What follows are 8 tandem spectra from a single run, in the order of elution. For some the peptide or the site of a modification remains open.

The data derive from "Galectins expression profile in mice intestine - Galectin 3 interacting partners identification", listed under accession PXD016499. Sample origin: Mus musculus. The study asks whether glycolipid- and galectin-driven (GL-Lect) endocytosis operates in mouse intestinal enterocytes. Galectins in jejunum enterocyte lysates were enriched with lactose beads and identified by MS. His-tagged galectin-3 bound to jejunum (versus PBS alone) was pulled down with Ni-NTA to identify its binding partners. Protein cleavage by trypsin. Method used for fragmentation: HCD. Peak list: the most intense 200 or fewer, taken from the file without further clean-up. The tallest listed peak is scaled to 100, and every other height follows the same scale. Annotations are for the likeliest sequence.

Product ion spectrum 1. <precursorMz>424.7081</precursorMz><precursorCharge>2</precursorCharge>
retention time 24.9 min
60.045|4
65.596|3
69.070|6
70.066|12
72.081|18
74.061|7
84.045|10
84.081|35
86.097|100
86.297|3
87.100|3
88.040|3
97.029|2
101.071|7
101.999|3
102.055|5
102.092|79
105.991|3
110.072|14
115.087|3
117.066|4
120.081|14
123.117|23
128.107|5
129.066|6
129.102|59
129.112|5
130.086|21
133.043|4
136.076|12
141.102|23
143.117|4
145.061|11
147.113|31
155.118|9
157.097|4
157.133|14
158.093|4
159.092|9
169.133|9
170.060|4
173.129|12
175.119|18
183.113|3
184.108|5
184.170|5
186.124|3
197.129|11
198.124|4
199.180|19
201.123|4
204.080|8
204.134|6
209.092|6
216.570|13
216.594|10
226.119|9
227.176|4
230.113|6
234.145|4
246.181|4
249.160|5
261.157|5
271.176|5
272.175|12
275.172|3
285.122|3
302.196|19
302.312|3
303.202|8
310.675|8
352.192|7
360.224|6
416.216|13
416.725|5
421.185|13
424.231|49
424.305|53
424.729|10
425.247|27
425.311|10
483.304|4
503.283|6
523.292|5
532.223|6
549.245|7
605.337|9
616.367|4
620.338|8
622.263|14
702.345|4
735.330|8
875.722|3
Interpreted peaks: [(147.113, "y1"), (204.134, "y2"), (261.157, "y3"), (421.185, "y4"), (549.245, "y5"), (735.330, "y6"), (129.102, "y1-H2O"), (130.086, "y1-NH3"), (186.124, "y2-H2O"), (532.223, "y5-NH3"), (272.175, "a2"), (84.045, "immonium Q-NH3"), (84.081, "immonium K-NH3"), (86.097, "immonium L/I"), (101.071, "immonium Q"), (133.043, "immonium C(cam)"), (159.092, "immonium W"), (87.100, "immonium L/I isotope")]
Top hit: IWQC[Carbamidomethyl]GGK
How sure: high, 99%

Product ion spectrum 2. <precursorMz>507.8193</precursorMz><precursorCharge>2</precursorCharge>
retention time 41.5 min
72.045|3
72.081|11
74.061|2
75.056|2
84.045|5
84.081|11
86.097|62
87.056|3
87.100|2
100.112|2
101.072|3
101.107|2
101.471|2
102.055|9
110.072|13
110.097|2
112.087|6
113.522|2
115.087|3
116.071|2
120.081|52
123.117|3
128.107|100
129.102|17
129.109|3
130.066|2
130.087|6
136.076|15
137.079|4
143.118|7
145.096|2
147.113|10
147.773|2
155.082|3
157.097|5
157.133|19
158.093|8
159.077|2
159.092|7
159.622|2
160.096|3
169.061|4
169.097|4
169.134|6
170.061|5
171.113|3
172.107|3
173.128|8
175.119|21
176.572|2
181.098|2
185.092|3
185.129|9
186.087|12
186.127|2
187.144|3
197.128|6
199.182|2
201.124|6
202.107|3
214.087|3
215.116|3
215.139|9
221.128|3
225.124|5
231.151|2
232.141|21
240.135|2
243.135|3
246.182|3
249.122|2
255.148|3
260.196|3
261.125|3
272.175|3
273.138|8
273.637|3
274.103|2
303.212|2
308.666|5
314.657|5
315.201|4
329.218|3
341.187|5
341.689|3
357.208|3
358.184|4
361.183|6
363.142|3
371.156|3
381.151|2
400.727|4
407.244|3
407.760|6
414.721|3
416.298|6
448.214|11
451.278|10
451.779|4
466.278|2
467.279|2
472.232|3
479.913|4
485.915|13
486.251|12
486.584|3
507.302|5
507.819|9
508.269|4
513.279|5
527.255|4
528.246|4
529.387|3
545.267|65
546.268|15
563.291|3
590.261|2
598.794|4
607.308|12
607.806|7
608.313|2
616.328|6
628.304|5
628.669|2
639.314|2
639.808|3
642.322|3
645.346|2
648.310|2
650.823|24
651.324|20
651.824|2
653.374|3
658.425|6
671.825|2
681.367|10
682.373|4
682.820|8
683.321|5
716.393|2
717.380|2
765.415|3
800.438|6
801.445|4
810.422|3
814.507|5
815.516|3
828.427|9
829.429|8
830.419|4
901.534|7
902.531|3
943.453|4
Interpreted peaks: [(175.119, "y1"), (303.212, "y2"), (416.298, "y3"), (529.387, "y4"), (658.425, "y5"), (357.208, "b3"), (486.251, "b4"), (158.093, "y1-NH3"), (101.107, "a1"), (329.218, "a3"), (507.819, "precursor++"), (84.045, "immonium E-H2O"), (84.081, "immonium K-NH3"), (86.097, "immonium L/I"), (102.055, "immonium E"), (112.087, "immonium R-NH3"), (87.100, "immonium L/I isotope")]
Top hit: KDIELLKR
How sure: low, 50%

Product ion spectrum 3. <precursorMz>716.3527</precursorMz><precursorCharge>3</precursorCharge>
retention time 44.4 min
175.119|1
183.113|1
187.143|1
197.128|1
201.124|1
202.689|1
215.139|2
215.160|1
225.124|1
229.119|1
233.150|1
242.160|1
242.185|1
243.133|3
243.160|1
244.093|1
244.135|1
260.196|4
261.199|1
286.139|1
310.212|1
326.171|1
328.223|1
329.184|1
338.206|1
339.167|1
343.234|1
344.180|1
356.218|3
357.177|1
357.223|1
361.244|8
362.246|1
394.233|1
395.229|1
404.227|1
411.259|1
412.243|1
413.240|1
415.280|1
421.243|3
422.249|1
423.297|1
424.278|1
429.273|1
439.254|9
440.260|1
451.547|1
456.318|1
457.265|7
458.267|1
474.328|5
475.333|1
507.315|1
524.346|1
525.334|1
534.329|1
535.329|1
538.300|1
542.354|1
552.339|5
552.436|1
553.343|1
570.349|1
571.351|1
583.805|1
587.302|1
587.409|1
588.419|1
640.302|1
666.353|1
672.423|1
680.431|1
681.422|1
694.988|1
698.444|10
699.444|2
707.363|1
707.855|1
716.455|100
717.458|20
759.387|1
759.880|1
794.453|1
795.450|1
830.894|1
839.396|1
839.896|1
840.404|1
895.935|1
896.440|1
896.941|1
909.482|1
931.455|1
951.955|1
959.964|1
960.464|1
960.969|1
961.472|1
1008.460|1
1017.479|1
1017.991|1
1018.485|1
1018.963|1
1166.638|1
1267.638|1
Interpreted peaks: [(175.119, "y1"), (538.300, "y4"), (666.353, "y5"), (794.453, "y6"), (909.482, "y7"), (1166.638, "y9"), (583.805, "y9++"), (1267.638, "y10"), (759.387, "y12++"), (839.396, "y13++"), (895.935, "y14++"), (931.455, "y15++"), (959.964, "y16++"), (1017.479, "y17++"), (229.119, "b2"), (286.139, "b3"), (357.177, "b4"), (707.363, "y11-NH3++"), (830.894, "y13-NH3++"), (1008.460, "y17-H2O++"), (339.167, "b4-H2O"), (201.124, "a2"), (329.184, "a4"), (795.450, "y6 isotope"), (839.896, "y13++ isotope"), (840.404, "y13++ 2nd isotope"), (896.440, "y14++ isotope"), (896.941, "y14++ 2nd isotope"), (960.464, "y16++ isotope"), (960.969, "y16++ 2nd isotope"), (961.472, "y16++ 3rd isotope")]
Top hit: LDGALC[Carbamidomethyl]SYTEKDKQSYLR
How sure: fairly high, 90%

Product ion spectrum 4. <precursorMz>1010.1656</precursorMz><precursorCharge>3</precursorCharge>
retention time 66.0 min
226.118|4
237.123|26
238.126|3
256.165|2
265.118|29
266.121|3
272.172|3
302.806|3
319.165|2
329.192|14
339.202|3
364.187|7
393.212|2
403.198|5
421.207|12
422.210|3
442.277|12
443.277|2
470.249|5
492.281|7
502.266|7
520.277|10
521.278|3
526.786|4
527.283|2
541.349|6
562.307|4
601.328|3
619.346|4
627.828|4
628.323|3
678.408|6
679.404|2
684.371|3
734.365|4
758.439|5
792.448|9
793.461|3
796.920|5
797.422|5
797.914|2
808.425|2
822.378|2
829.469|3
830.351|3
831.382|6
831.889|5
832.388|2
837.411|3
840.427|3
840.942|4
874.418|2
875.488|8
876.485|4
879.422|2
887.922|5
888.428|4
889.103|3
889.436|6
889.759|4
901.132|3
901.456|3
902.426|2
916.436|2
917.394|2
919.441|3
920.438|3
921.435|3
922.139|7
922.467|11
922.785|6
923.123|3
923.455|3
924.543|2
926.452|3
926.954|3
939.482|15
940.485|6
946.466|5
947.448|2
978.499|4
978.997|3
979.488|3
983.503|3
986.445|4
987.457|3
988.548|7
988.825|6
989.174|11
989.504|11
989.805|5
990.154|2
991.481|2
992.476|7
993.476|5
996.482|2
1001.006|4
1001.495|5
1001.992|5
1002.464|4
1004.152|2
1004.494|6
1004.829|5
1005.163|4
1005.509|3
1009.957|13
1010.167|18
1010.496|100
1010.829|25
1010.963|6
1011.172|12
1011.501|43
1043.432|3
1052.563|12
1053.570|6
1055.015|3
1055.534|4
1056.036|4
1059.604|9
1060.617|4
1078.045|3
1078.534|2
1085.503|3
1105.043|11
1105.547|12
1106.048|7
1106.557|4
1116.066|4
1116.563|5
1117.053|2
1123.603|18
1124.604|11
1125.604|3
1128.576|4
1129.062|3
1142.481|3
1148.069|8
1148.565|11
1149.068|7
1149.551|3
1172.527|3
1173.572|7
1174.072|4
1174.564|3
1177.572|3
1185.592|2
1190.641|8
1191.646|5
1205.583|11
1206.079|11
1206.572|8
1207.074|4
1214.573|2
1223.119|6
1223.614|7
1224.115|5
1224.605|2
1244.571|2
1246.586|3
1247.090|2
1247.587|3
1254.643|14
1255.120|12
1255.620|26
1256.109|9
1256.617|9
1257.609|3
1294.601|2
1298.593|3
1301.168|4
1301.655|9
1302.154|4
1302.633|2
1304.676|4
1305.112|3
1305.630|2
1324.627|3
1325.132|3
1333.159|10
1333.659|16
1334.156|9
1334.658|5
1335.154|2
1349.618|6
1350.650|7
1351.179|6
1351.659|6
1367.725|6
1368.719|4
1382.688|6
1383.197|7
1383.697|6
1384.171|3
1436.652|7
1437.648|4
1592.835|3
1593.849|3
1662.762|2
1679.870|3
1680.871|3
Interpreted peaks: [(272.172, "y2"), (329.192, "y3"), (442.277, "y4"), (541.349, "y5"), (678.408, "y6"), (792.448, "y7"), (939.482, "y8"), (470.249, "y8++"), (1052.563, "y9"), (526.786, "y9++"), (1123.603, "y10"), (562.307, "y10++"), (1254.643, "y11"), (627.828, "y11++"), (1367.725, "y12"), (684.371, "y12++"), (1592.835, "y14"), (796.920, "y14++"), (1679.870, "y15"), (840.427, "y15++"), (926.452, "y17++"), (1055.015, "y19++"), (1148.069, "y21++"), (1205.583, "y22++"), (1255.120, "y23++"), (1333.159, "y25++"), (889.103, "y25+++"), (1382.688, "y26++"), (265.118, "b2"), (364.187, "b3"), (421.207, "b4"), (520.277, "b5"), (619.346, "b6"), (734.365, "b7"), (920.438, "b9"), (1177.572, "b11"), (1349.618, "b13"), (1436.652, "b14"), (831.382, "b16++"), (887.922, "b17++"), (1244.571, "b23++"), (1350.650, "b25++"), (875.488, "y8-CH4SO"), (1059.604, "y10-CH4SO"), (1190.641, "y11-CH4SO"), (889.436, "y16-NH3++"), (1116.066, "y21-CH4SO++"), (1173.572, "y22-CH4SO++"), (1223.119, "y23-CH4SO++"), (1246.586, "y23-NH3++"), (1324.627, "y25-NH3++"), (403.198, "b4-H2O"), (502.266, "b5-H2O"), (601.328, "b6-H2O"), (902.426, "b9-H2O"), (822.378, "b16-H2O++"), (879.422, "b17-NH3++"), (237.123, "a2"), (393.212, "a4"), (492.281, "a5"), (1004.152, "precursor-H2O+++"), (1004.494, "precursor-NH3+++"), (1010.167, "precursor+++"), (226.118, "internal PQ"), (256.165, "internal VGV"), (339.202, "internal PQL"), (238.126, "a2 isotope"), (266.121, "b2 isotope"), (422.210, "b4 isotope"), (443.277, "y4 isotope"), (521.278, "b5 isotope"), (527.283, "y9++ isotope"), (797.422, "y14++ isotope"), (831.889, "b16++ isotope"), (832.388, "b16++ 2nd isotope"), (876.485, "y8-CH4SO isotope"), (888.428, "b17++ isotope"), (921.435, "b9 isotope"), (926.954, "y17++ isotope"), (940.485, "y8 isotope"), (1004.829, "precursor-NH3+++ isotope"), (1005.163, "precursor-NH3+++ 2nd isotope"), (1053.570, "y9 isotope"), (1116.563, "y21-CH4SO++ isotope"), (1124.604, "y10 isotope"), (1125.604, "y10 2nd isotope"), (1148.565, "y21++ isotope"), (1149.068, "y21++ 2nd isotope"), (1174.072, "y22-CH4SO++ isotope"), (1174.564, "y22-CH4SO++ 2nd isotope"), (1191.646, "y11-CH4SO isotope"), (1206.079, "y22++ isotope"), (1206.572, "y22++ 2nd isotope"), (1207.074, "y22++ 3rd isotope"), (1223.614, "y23-CH4SO++ isotope"), (1224.115, "y23-CH4SO++ 2nd isotope"), (1247.090, "y23-NH3++ isotope"), (1247.587, "y23-NH3++ 2nd isotope"), (1255.620, "y23++ isotope"), (1325.132, "y25-NH3++ isotope"), (1333.659, "y25++ isotope"), (1334.156, "y25++ 2nd isotope"), (1334.658, "y25++ 3rd isotope"), (1368.719, "y12 isotope"), (1383.197, "y26++ isotope"), (1383.697, "y26++ 2nd isotope"), (1437.648, "b14 isotope"), (1593.849, "y14 isotope"), (1680.871, "y15 isotope")]
Top hit: TYVGVVDGEKEGDSPQLMAIM[Oxidation]NHVLGPR
How sure: high, 99%

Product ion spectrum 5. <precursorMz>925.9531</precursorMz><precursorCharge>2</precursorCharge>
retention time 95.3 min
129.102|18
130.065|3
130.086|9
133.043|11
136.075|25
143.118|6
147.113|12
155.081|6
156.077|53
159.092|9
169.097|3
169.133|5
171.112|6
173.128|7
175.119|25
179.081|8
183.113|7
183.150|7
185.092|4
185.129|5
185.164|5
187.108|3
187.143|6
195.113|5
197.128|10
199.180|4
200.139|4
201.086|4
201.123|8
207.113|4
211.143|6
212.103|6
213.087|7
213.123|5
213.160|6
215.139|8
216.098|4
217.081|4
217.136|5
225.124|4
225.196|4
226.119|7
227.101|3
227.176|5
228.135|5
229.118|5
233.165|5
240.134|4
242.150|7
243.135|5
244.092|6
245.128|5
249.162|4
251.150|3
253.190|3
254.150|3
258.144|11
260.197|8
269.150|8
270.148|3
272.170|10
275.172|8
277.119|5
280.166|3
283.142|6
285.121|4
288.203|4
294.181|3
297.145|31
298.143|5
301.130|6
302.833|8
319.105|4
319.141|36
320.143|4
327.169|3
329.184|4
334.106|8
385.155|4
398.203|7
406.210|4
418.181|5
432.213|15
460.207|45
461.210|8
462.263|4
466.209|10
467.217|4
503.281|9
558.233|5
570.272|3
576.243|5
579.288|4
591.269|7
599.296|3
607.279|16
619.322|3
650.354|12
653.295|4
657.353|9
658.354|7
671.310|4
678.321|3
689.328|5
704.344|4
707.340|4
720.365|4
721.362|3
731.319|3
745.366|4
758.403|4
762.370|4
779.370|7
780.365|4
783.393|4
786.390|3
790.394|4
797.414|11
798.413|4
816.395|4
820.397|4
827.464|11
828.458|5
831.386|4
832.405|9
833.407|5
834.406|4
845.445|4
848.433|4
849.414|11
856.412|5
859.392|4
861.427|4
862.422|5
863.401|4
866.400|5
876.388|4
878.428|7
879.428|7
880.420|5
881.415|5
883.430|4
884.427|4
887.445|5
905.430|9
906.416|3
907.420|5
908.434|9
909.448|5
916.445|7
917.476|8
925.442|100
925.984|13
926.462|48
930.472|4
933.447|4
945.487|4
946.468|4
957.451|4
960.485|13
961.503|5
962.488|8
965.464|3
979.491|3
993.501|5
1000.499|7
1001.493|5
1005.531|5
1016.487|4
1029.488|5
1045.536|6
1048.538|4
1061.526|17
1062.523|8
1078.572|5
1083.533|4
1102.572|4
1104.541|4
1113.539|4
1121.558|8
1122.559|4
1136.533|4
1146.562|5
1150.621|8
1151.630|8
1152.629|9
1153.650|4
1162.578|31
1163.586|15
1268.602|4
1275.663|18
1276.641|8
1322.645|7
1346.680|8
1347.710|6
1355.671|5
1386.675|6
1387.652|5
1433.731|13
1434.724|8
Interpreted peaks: [(147.113, "y1"), (260.197, "y2"), (503.281, "y5"), (650.354, "y6"), (797.414, "y7"), (960.485, "y8"), (1061.526, "y9"), (1162.578, "y10"), (1275.663, "y11"), (1346.680, "y12"), (1433.731, "y13"), (258.144, "b3"), (418.181, "b4"), (576.243, "b6"), (689.328, "b7"), (129.102, "y1-H2O"), (130.086, "y1-NH3"), (240.134, "b3-H2O"), (558.233, "b6-H2O"), (671.310, "b7-H2O"), (1387.652, "b13-H2O"), (244.092, "internal GAD"), (319.105, "internal C[Carbamidomethyl]SA"), (133.043, "immonium C(cam)"), (136.075, "immonium Y"), (798.413, "y7 isotope"), (1062.523, "y9 isotope"), (1163.586, "y10 isotope"), (1434.724, "y13 isotope")]
Top hit: SGLC[Carbamidomethyl]SALTTYFFGADLK
How sure: high, 99%

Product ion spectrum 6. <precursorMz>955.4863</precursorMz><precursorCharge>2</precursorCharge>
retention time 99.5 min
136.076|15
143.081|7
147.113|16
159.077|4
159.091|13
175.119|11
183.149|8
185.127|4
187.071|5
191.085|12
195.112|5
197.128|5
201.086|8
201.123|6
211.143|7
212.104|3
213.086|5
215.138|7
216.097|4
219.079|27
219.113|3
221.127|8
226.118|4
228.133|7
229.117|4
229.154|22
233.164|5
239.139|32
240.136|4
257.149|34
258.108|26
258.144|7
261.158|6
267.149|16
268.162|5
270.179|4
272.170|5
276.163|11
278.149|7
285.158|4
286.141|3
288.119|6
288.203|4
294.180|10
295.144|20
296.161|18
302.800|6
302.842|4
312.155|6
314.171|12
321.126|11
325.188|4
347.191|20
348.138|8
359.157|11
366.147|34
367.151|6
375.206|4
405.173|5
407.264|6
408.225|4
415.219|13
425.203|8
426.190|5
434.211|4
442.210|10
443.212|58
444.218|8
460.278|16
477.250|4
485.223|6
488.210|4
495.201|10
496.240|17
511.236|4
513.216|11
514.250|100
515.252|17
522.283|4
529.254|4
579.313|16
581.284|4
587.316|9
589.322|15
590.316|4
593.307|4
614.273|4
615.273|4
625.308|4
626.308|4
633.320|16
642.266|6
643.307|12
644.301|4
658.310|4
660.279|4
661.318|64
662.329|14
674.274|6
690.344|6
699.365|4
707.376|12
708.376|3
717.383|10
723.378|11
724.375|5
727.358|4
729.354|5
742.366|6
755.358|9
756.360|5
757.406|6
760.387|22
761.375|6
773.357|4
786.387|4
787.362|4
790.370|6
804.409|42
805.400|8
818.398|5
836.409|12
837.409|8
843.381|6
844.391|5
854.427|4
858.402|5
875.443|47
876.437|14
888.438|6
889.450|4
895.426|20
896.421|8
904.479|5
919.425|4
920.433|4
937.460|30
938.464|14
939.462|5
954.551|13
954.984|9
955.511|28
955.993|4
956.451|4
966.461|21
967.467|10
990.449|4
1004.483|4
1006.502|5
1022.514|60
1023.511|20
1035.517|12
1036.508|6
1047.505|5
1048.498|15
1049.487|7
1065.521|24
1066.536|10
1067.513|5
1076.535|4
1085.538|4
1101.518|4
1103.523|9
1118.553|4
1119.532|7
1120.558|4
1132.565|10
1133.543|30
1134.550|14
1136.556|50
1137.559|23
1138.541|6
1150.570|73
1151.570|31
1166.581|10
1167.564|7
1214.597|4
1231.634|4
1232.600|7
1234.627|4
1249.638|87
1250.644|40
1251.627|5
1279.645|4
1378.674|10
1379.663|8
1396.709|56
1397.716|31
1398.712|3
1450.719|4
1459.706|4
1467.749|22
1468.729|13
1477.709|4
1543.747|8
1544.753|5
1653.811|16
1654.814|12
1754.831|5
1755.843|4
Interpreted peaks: [(175.119, "y1"), (276.163, "y2"), (587.316, "y5"), (757.406, "y7"), (904.479, "y8"), (1035.517, "y9"), (1150.570, "y10"), (1249.638, "y11"), (625.308, "y11++"), (1378.674, "y12"), (1477.709, "y13"), (270.179, "b3"), (875.443, "b8"), (1006.502, "b9"), (1132.565, "y10-H2O"), (1133.543, "y10-NH3"), (1231.634, "y11-H2O"), (1232.600, "y11-NH3"), (1459.706, "y13-H2O"), (136.076, "immonium Y"), (1134.550, "y10-NH3 isotope"), (1151.570, "y10 isotope"), (1250.644, "y11 isotope")]
Top hit: VGIYVEVDMFGLPVDTR
How sure: high, 98%

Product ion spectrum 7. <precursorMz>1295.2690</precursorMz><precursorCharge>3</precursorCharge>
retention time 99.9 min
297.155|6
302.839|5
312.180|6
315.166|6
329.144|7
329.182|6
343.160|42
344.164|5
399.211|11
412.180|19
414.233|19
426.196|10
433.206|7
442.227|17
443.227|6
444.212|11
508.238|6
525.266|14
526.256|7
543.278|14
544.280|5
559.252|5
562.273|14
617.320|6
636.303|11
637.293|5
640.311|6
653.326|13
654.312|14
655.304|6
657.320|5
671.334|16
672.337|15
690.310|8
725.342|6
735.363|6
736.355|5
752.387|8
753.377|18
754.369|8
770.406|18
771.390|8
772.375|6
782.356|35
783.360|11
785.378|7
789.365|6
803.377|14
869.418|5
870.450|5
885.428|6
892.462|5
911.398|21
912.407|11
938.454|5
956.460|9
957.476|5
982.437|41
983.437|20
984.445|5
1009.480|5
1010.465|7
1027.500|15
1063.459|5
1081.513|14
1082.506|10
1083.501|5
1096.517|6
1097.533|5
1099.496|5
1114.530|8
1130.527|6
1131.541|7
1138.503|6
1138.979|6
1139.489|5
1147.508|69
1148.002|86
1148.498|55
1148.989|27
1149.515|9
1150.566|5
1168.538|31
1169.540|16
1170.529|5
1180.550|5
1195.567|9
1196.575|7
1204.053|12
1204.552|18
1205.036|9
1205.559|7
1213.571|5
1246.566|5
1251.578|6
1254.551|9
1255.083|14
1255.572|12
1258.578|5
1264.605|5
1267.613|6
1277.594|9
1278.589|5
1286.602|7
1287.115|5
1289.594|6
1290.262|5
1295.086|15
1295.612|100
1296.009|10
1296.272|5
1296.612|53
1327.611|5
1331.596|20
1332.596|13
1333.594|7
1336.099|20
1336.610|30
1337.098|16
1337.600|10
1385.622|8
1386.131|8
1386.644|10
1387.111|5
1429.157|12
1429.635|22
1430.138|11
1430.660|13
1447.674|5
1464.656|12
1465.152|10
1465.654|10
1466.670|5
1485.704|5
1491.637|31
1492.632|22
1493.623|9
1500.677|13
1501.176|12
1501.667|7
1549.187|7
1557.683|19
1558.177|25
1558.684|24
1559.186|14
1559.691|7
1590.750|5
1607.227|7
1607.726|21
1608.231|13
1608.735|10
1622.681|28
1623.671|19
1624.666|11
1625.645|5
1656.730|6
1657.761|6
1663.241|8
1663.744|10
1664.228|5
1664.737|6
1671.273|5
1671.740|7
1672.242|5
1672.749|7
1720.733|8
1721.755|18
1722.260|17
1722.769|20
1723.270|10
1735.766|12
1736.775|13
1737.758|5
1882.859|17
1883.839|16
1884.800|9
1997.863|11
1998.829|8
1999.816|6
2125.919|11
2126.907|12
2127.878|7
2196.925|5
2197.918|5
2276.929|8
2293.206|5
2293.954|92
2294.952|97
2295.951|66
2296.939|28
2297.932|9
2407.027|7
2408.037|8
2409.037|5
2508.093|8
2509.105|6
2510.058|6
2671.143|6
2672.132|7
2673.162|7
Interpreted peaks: [(312.180, "y2"), (399.211, "y3"), (562.273, "y4"), (725.342, "y5"), (782.356, "y6"), (911.398, "y7"), (982.437, "y8"), (1081.513, "y9"), (1168.538, "y10"), (1331.596, "y11"), (1491.637, "y12"), (1622.681, "y13"), (1735.766, "y14"), (1882.859, "y15"), (1997.863, "y16"), (2125.919, "y18"), (1063.459, "y18++"), (2196.925, "y19"), (2293.954, "y20"), (1147.508, "y20++"), (1204.053, "y21++"), (2508.093, "y22"), (1254.551, "y22++"), (2671.143, "y23"), (1336.099, "y23++"), (1385.622, "y24++"), (1429.157, "y25++"), (1464.656, "y26++"), (1557.683, "y28++"), (1607.227, "y29++"), (1671.273, "y30++"), (1721.755, "y31++"), (343.160, "b3"), (442.227, "b4"), (543.278, "b5"), (671.334, "b6"), (770.406, "b7"), (885.428, "b8"), (956.460, "b9"), (1027.500, "b10"), (1114.530, "b11"), (2276.929, "y20-NH3"), (1138.503, "y20-H2O++"), (1138.979, "y20-NH3++"), (1327.611, "y23-NH3++"), (1549.187, "y28-NH3++"), (525.266, "b5-H2O"), (526.256, "b5-NH3"), (653.326, "b6-H2O"), (654.312, "b6-NH3"), (752.387, "b7-H2O"), (753.377, "b7-NH3"), (938.454, "b9-H2O"), (1009.480, "b10-H2O"), (1010.465, "b10-NH3"), (1096.517, "b11-H2O"), (315.166, "a3"), (414.233, "a4"), (1289.594, "precursor-NH3+++"), (297.155, "internal PAGA"), (329.144, "internal DNV"), (329.182, "internal VTQ"), (412.180, "internal PAGAD"), (443.227, "internal NVTQ"), (559.252, "internal PAGADF"), (344.164, "b3 isotope"), (544.280, "b5 isotope"), (783.360, "y6 isotope"), (912.407, "y7 isotope"), (983.437, "y8 isotope"), (984.445, "y8 2nd isotope"), (1139.489, "y20-NH3++ isotope"), (1148.002, "y20++ isotope"), (1148.498, "y20++ 2nd isotope"), (1169.540, "y10 isotope"), (1204.552, "y21++ isotope"), (1332.596, "y11 isotope"), (1333.594, "y11 2nd isotope"), (1336.610, "y23++ isotope"), (1386.131, "y24++ isotope"), (1386.644, "y24++ 2nd isotope"), (1465.152, "y26++ isotope"), (1465.654, "y26++ 2nd isotope"), (1492.632, "y12 isotope"), (1493.623, "y12 2nd isotope"), (1558.177, "y28++ isotope"), (1558.684, "y28++ 2nd isotope"), (1559.186, "y28++ 3rd isotope"), (1607.726, "y29++ isotope"), (1608.231, "y29++ 2nd isotope"), (1608.735, "y29++ 3rd isotope"), (1623.671, "y13 isotope"), (1624.666, "y13 2nd isotope"), (1722.260, "y31++ isotope"), (1722.769, "y31++ 2nd isotope"), (1723.270, "y31++ 3rd isotope"), (1736.775, "y14 isotope"), (2126.907, "y18 isotope"), (2197.918, "y19 isotope"), (2294.952, "y20 isotope"), (2295.951, "y20 2nd isotope"), (2296.939, "y20 3rd isotope"), (2509.105, "y22 isotope"), (2672.132, "y23 isotope")]
Top hit: LDNVTQVDAASVYTLPAGADFLMC[Carbamidomethyl]YSVAEGYYSHR
How sure: high, 99%

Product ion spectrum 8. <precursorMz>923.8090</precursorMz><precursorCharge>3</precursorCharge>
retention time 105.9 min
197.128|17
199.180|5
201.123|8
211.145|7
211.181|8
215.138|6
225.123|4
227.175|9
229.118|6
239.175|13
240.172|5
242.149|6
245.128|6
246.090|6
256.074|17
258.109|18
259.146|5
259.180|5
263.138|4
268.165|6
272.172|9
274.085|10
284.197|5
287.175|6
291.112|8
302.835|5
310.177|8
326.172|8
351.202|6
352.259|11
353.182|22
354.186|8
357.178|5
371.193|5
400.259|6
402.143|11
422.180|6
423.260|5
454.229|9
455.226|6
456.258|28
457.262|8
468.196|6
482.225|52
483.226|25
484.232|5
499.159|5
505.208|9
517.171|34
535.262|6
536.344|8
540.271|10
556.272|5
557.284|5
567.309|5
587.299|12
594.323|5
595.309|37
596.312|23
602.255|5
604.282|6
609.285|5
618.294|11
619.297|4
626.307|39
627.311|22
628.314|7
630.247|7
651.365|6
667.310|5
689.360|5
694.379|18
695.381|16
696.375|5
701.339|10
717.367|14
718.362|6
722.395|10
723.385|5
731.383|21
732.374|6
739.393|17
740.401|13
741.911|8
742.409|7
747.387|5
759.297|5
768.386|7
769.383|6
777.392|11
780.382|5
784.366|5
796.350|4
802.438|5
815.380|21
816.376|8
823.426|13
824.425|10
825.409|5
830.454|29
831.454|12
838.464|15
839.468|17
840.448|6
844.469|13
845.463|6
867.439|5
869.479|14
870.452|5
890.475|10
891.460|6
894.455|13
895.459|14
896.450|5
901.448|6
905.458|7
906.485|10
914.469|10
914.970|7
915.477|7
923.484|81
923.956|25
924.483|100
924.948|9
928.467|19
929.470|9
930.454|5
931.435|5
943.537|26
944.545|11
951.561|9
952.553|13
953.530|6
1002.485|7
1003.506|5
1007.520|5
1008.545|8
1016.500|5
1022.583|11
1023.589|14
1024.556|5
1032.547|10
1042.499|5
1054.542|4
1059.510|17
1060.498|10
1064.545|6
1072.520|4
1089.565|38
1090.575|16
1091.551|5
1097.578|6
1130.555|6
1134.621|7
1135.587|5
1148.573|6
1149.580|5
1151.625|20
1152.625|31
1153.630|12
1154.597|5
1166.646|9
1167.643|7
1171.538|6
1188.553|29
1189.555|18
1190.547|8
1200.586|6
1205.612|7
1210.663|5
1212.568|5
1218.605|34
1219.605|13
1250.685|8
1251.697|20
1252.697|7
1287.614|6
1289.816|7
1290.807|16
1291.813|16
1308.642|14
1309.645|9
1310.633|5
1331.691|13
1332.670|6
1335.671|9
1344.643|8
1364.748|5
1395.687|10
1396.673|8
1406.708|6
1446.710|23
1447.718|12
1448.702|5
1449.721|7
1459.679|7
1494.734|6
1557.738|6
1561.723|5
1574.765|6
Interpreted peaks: [(272.172, "y2"), (456.258, "y4"), (587.299, "y5"), (701.339, "y6"), (815.380, "y7"), (928.467, "y8"), (1059.510, "y9"), (1188.553, "y10"), (1287.614, "y11"), (1344.643, "y12"), (1335.671, "y24++"), (197.128, "b2"), (604.282, "b5"), (717.367, "b6"), (830.454, "b7"), (943.537, "b8"), (1171.538, "y10-NH3"), (1022.583, "b9-H2O"), (268.165, "internal IPG"), (618.294, "internal PFMEL"), (731.383, "internal PFMELI"), (457.262, "y4 isotope"), (619.297, "internal PFMEL isotope"), (831.454, "b7 isotope"), (929.470, "y8 isotope"), (944.545, "b8 isotope"), (1189.555, "y10 isotope")]
Top hit: VPFMELIIPGITNGVEMLNNMPSPR
How sure: high, 99%